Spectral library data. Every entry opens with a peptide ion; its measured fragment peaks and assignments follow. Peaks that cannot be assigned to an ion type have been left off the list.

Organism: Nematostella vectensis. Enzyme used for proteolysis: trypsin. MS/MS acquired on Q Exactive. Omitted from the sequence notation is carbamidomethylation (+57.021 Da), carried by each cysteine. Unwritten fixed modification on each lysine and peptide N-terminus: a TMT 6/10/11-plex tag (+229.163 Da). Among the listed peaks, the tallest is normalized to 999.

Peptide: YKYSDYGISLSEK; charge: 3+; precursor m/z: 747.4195
    (136.075,137) Y immonium
    (173.128,68) IS-CO internal
    (201.123,43) IS internal
    (230.170,666) tag ion
    (365.238,28) a1
    (375.748,62) b2++
    (376.275,333) y1
    (393.233,48) b1
    (505.318,119) y2
    (592.349,394) y3
    (705.433,154) y4
    (722.495,26) a2
    (750.487,26) b2
    (792.464,326) y5
    (905.551,48) y6
    (913.552,34) b3
    (962.569,85) y7
    (972.589,47) a4
    (1000.587,49) b4
    (1115.610,999) b5
    (1125.632,161) y8
    (1250.677,39) a6
    (1278.672,194) b6
    (1327.679,26) y10
    (1335.695,605) b7
    (1420.784,187) a8
    (1448.779,236) b8
    (1517.800,159) b9-H2O
    (1535.808,220) b9
    (1630.879,61) b10-H2O
    (1648.886,39) b10
    (1717.904,29) b11-H2O
    (1847.997,33) y12
    (1864.960,32) b12
How sure: secure